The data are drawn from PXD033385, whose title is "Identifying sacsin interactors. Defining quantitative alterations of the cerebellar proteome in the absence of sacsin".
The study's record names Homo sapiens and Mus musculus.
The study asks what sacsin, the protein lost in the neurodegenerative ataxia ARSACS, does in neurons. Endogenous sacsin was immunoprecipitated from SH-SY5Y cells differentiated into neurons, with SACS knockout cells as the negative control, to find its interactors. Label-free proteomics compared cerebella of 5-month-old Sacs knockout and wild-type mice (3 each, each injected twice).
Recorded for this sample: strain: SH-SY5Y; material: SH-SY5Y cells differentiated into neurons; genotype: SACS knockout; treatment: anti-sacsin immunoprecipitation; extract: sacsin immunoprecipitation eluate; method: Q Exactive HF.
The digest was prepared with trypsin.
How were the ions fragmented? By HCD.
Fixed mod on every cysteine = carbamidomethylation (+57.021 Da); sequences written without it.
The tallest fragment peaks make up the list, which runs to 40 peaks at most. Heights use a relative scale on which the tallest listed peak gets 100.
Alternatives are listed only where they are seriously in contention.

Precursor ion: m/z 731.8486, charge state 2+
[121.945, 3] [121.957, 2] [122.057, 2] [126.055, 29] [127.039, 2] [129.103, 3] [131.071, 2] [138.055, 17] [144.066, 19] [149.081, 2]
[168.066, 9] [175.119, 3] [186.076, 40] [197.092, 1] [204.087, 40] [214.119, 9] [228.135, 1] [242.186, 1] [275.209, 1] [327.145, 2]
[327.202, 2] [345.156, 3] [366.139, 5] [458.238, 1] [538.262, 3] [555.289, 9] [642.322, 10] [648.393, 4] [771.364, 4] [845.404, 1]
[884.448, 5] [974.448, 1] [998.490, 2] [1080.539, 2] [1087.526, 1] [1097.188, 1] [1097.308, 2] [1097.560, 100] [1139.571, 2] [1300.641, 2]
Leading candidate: VNLES(O-HexNAc1Hex1)PGPER - highly likely, 90%
Mods: O-linked sugar of composition HexNAc1Hex1 on S5 | Calculated mass: 1461.6835 Da | Precursor error: -0.6 ppm | Backbone bonds with an ion: 7 of 9
Matched peaks: {"1097.560": "Y0", "186.076": "HexNAc-H2O", "204.087": "HexNAc", "144.066": "HexNAc fragment", "138.055": "HexNAc fragment", "642.322": "y6", "555.289": "y5", "168.066": "HexNAc-2H2O", "214.119": "b2", "366.139": "HexHexNAc", "884.448": "y8", "771.364": "y7", "175.119": "y1", "538.262": "y5-NH3", "327.202": "b3", "1300.641": "Y1", "998.490": "y9", "228.135": "int. NL", "197.092": "b2-NH3", "458.238": "y4"}